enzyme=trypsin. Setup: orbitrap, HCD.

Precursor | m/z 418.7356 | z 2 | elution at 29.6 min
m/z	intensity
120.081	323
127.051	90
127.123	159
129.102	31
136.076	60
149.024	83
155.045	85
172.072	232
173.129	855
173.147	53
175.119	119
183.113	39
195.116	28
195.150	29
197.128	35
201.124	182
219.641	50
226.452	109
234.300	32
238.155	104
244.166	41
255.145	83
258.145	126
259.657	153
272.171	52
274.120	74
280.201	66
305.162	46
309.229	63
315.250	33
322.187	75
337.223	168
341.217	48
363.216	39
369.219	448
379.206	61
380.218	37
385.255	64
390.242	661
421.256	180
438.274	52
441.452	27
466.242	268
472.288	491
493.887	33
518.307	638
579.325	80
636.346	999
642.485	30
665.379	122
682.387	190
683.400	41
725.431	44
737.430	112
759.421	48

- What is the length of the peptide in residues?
  8 residues.

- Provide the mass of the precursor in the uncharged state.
  Subtract 1.00728 from the m/z and multiply the result by 2: 835.457 Da.

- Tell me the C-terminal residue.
  R, arginine.

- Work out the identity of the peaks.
  175.119 y1
322.187 y2
379.206 y3
466.242 y4
579.325 y5
636.346 y6
201.124 b2
258.145 b3
305.162 y2-NH3
183.113 b2-H2O
173.129 a2
120.081 Imm-F

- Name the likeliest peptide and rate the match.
  SLGLSGFR
Probability: 99%

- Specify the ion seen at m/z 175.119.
  You are looking at y1 at m/z 175.119, which corresponds to the last residue (R), charge 1+.

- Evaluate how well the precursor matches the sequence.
  A theoretical m/z of 418.7349 puts the error at +1.7 ppm.

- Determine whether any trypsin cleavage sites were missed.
  No, none.

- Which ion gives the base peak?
  Identity of m/z 636.346: y6 - the last 6 residues (GLSGFR), charge 1+.